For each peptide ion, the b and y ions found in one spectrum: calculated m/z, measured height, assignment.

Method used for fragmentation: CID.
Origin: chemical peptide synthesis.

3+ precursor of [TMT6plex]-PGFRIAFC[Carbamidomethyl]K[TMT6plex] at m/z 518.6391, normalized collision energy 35
188.642 10 y1^2
268.657 13 y2^2
327.223 4 b1
342.191 17 y3^2
344.211 68 b4^2
376.276 69 y1
377.710 10 y4^2
384.244 17 b2
400.753 8 b5^2
434.252 3 y5^2
436.271 18 b6^2
509.805 41 b7^2
512.302 15 y6^2
531.313 27 b3
536.306 100 y2
585.836 6 y7^2
589.821 19 b8^2
614.347 21 y8^2
683.375 80 y3
687.414 4 b4
754.412 41 y4
867.496 27 y5
871.535 3 b6
1018.604 4 b7
1170.666 3 y7

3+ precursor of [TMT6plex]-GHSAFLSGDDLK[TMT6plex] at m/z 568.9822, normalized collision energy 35
212.629 1 b2^2
256.145 5 b3^2
291.664 22 b4^2
365.198 100 b5^2
376.276 89 y1
421.740 66 b6^2
424.251 6 b2
432.237 10 y6^2
465.256 62 b7^2
489.360 58 y2
493.766 14 b8^2
511.283 4 b3
551.280 41 b9^2
582.320 26 b4
604.387 35 y3
608.793 75 b10^2
641.348 2 y10^2
665.335 46 b11^2
719.414 27 y4
729.388 28 b5
776.435 69 y5
842.472 18 b6
863.467 58 y6
929.504 2 b7
976.551 6 y7
1123.620 1 y8

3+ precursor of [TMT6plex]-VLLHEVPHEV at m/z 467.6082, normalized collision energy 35
247.129 4 y2
346.736 31 b4^2
384.188 7 y3
411.258 56 b5^2
423.709 18 y7^2
442.323 9 b2
460.792 18 b6^2
481.241 18 y4
509.318 20 b7^2
555.407 53 b3
577.848 100 b8^2
580.309 13 y5
642.369 9 b9^2
692.466 7 b4
709.352 18 y6
821.508 2 b5
920.577 16 b6

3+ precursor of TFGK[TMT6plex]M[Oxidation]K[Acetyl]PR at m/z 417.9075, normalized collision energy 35
221.642 25 y3^2
249.123 9 b2
272.172 5 y2
332.205 5 b4^2
405.723 1 b5^2
442.277 2 y3
473.789 2 y5^2
490.775 5 b6^2
502.300 100 y6^2
575.834 2 y7^2
589.313 5 y4

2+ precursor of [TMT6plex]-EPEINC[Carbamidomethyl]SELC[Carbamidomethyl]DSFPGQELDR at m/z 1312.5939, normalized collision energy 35
403.230 1 y3
456.266 1 b2
532.273 2 y4
585.308 12 b3
698.392 8 b4
717.353 4 y6
812.435 8 b5
814.405 41 y7
961.474 9 y8
972.466 5 b6
1048.506 100 y9
1059.498 4 b7
1133.491 10 y19^2
1163.533 9 y10
1188.540 17 b8
1323.563 9 y11
1436.647 15 y12
1461.655 5 b10
1565.690 4 y13
1576.682 59 b11
1652.722 8 y14
1663.714 6 b12
1810.782 13 b13
1812.753 8 y15
1926.796 10 y16

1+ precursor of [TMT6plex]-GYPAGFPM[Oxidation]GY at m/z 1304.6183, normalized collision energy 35
450.255 12 b2
483.191 9 y4
547.308 2 b3
618.345 13 b4
630.259 1 y5
675.366 19 b5
822.435 100 b6
855.371 27 y8
919.488 2 b7
1018.434 8 y9
1066.523 7 b8
1123.544 14 b9

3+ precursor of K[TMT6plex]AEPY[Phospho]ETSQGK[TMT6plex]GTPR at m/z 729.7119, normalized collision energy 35
215.155 2 b2^2
215.624 4 y4^2
272.172 22 y2
373.219 5 y3
394.253 15 y5^2
422.764 18 y6^2
429.302 48 b2
430.241 18 y4
449.717 10 b5^2
486.793 7 y7^2
514.239 4 b6^2
530.309 19 y8^2
558.345 100 b3
564.762 6 b7^2
580.833 27 y9^2
608.278 15 b8^2
645.354 12 y10^2
655.398 9 b4
672.308 60 b9^2
766.869 8 y11^2
787.499 11 y5
815.395 72 y12^2
844.520 13 y6
879.447 24 b11^2
898.427 9 b5
907.958 21 b12^2
915.435 7 y14^2
958.482 36 b13^2
972.579 6 y7
1007.008 41 b14^2
1027.470 15 b6
1059.611 4 y8
1128.518 6 b7
1160.658 2 y9
1215.550 3 b8
1343.608 3 b9
1400.630 5 b10
1532.731 1 y11
1629.784 2 y12

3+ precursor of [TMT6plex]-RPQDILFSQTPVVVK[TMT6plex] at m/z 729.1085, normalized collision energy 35
363.708 13 b4^2
376.276 21 y1
386.271 20 b1
420.250 3 b5^2
436.294 5 y6^2
475.344 33 y2
476.793 8 b6^2
550.327 15 b7^2
574.413 34 y3
593.843 11 b8^2
657.872 52 b9^2
673.481 11 y4
708.396 96 b10^2
756.922 3 b11^2
770.534 100 y5
806.456 28 b12^2
839.494 2 b5
855.991 14 b13^2
871.581 13 y6
900.527 2 y14^2
905.525 6 b14^2
952.578 4 b6
999.640 4 y7
1086.672 4 y8
1099.646 6 b7
1186.678 3 b8
1314.737 5 b9
1415.784 10 b10
1459.909 2 y11

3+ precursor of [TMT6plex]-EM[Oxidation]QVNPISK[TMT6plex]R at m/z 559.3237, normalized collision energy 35
175.119 16 y1
266.692 9 y2^2
310.208 5 y3^2
359.213 41 b1
415.276 89 y5^2
506.248 77 b2
521.832 23 y7^2
532.377 100 y2
585.861 20 y8^2
619.409 18 y3
634.307 30 b3
659.379 57 y9^2
732.493 5 y4
733.375 20 b4
751.426 89 b9^2
829.546 23 y5
847.418 39 b5
943.589 7 y6
944.471 5 b6

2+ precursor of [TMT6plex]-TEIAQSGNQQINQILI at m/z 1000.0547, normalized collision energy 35
460.260 22 b2
486.329 11 y4
573.345 56 b3
600.372 22 y5
644.382 44 b4
772.440 78 b5
841.514 22 y7
859.472 33 b6
916.494 44 b7
969.573 22 y8
1030.537 22 b8
1083.616 33 y9
1140.637 11 y10
1158.595 44 b9
1227.669 33 y11
1286.654 33 b10
1355.728 22 y12
1399.738 100 b11
1426.765 22 y13
1513.781 22 b12
1641.839 22 b13

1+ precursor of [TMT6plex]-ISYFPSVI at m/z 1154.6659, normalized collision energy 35
343.254 4 b1
415.255 2 y4
430.286 11 b2
562.324 2 y5
593.350 37 b3
740.418 100 b4
837.471 4 b5
924.503 17 b6
1023.571 50 b7

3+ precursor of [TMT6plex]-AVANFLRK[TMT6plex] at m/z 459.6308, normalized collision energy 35
188.642 1 y1^2
266.692 1 y2^2
301.207 16 b1
323.234 7 y3^2
376.276 92 y1
396.768 11 y4^2
400.276 47 b2
471.313 28 b3
489.308 21 y6^2
501.308 27 b7^2
532.377 3 y2
538.843 55 y7^2
585.356 100 b4
732.424 60 b5
845.508 11 b6
906.572 1 y5
977.609 3 y6

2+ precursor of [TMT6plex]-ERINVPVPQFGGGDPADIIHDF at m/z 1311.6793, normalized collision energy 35
418.172 6 y3
515.314 1 b2
531.256 2 y4
644.340 5 y5
742.441 6 b4
759.367 2 y6
762.430 13 b12^2
841.509 12 b5
842.902 2 y16^2
848.454 17 b14^2
927.457 48 y8
932.499 1 b16^2
938.562 1 b6
990.013 27 b17^2
1037.630 36 b7
1046.555 11 b18^2
1099.505 1 y10
1103.097 14 b19^2
1132.577 1 y21^2
1134.683 1 b8
1156.527 2 y11
1171.626 13 b20^2
1213.548 4 y12
1229.140 66 b21^2
1262.742 6 b9
1360.617 3 y13
1409.810 6 b10
1466.832 3 b11
1523.853 2 b12
1580.875 2 b13
1585.728 21 y15
1695.902 100 b14
1781.849 10 y17
1863.991 2 b16
1880.918 2 y18
1979.018 12 b17